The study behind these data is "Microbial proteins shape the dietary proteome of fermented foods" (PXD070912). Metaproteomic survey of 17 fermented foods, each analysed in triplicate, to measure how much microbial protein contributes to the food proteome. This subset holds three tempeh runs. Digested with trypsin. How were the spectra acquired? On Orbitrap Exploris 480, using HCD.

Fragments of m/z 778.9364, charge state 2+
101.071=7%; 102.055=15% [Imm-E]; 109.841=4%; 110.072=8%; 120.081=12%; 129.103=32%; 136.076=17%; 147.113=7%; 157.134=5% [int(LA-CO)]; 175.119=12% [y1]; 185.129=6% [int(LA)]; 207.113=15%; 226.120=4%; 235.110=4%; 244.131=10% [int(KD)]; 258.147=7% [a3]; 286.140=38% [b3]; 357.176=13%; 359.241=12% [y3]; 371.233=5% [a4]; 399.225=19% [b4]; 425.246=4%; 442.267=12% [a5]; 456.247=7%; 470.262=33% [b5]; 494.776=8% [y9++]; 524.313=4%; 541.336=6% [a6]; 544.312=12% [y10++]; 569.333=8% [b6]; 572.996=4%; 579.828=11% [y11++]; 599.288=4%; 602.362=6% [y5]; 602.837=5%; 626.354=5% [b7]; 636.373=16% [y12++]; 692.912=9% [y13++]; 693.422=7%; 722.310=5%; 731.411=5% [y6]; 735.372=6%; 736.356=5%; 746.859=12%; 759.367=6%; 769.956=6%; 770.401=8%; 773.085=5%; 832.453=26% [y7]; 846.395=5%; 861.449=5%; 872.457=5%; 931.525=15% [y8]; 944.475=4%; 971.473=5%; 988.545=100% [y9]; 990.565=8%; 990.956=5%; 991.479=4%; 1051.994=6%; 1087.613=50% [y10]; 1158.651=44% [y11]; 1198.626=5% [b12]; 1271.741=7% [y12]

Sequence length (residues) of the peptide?
Number of residues: 15.

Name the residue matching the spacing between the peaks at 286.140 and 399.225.
The gap comes to 113.085. The residue that fits is leucine or isoleucine (L/I), residue mass 113.084.

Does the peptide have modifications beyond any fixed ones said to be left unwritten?
No, none to report.

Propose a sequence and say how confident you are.
  GDILAVGVTEKDLAR (99%)

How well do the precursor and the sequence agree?
From the calculated m/z, 778.9358, an error of +0.8 ppm follows.

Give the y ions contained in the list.
y1, y3, y5, y6, y7, y8, y9, y10, y11, y12 and y13.

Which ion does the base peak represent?
m/z 988.545 represents y9, namely the last 9 residues (GVTEKDLAR), charge 1+.